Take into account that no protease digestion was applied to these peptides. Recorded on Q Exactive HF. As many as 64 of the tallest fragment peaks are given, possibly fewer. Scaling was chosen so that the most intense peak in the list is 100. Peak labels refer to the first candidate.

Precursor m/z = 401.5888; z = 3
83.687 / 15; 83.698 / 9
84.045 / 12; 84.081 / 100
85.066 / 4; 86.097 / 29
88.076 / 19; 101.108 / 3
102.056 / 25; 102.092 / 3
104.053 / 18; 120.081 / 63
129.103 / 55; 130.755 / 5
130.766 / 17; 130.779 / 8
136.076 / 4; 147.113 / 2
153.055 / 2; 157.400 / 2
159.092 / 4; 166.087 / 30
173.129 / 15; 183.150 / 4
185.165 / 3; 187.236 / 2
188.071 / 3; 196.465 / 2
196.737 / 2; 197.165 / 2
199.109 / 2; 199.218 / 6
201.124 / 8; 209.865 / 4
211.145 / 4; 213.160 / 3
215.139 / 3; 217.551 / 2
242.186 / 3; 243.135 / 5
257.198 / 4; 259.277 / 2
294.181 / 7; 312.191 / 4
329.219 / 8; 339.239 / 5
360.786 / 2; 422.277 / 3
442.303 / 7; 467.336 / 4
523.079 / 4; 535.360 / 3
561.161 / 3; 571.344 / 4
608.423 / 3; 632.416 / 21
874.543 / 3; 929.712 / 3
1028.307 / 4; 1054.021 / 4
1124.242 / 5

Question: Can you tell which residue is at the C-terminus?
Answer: It is phenylalanine (F).

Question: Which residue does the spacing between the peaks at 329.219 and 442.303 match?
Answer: A difference of 113.084 is observed; it matches leucine or isoleucine (L/I), residue mass 113.084.

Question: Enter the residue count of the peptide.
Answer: It has 10 residues.

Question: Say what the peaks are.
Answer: {"166.087": "y1", "294.181": "y2", "422.277": "y3", "535.360": "y4", "632.416": "y5", "874.543": "y7", "329.219": "b3", "442.303": "b4", "571.344": "b5", "312.191": "b3-NH3", "101.108": "a1", "339.239": "internal PLK", "467.336": "internal PLKK", "84.045": "imm E-H2O", "84.081": "imm K-NH3", "86.097": "imm L/I", "102.056": "imm E", "120.081": "imm F"}

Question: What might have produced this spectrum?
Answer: KTVIEPLKKF, probability 0.99

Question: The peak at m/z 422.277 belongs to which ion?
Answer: The ion y3 accounts for m/z 422.277: the last 3 residues (KKF), charge 1+.